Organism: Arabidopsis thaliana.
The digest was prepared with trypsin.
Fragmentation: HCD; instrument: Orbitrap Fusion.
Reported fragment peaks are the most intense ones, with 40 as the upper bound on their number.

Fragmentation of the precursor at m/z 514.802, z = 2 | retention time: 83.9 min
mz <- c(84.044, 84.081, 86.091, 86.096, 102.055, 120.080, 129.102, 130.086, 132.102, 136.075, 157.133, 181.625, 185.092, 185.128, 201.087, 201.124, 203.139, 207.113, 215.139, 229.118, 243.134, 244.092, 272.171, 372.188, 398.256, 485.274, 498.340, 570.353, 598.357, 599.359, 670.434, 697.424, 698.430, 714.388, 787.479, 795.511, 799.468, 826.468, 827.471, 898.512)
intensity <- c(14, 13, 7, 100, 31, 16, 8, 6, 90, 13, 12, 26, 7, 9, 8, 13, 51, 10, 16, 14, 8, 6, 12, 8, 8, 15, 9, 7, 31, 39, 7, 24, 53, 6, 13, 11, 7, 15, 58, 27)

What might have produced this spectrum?
KGADILVEAL
Certainty: near certain

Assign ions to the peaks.
m/z 132.102: y1
m/z 203.139: y2
m/z 372.188: b4
m/z 485.274: b5
m/z 598.357: b6
m/z 697.424: b7
m/z 826.468: b8
m/z 185.128: y2-H2O
m/z 201.087: internal EA
m/z 201.124: internal DI-CO
m/z 229.118: internal DI
m/z 244.092: internal GAD
m/z 84.044: imm(E-H2O)
m/z 84.081: imm(K-NH3)
m/z 86.096: imm(L/I)
m/z 102.055: imm(E)

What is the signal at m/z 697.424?
m/z 697.424 = b7; the first 7 residues (KGADILV), charge 1+.

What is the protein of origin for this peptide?
Acetolactate synthase, chloroplastic (ALS, P17597), residues 98 to 107; number of other genes with the same peptide: 2.

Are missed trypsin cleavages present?
The peptide has 1, after K1.

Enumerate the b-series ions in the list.
b4, b5, b6, b7 and b8.